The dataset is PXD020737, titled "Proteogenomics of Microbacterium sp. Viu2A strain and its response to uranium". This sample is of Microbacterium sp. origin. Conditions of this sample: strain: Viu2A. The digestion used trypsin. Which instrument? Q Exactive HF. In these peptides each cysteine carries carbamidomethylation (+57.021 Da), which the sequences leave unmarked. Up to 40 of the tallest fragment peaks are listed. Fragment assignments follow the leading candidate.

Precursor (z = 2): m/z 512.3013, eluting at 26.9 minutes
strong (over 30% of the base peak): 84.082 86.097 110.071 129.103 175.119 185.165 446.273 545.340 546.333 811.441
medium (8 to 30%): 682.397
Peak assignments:
175.119	y(1)
446.273	y(4)
545.340	y(5)
682.397	y(6)
811.441	y(7)
185.165	a(2)
86.097	immonium L/I
110.071	immonium H
Rank 1: LVEHVIASR
Match confidence: secure, 99%
Mods: none | Elemental formula: C45H78N14O13 | Calculated monoisotopic mass: 1022.5873 Da | Explained intensity: 70% | Cleavages seen: 5 of 8 | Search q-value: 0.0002 | Order taken from the database: L1-V2, I6-S8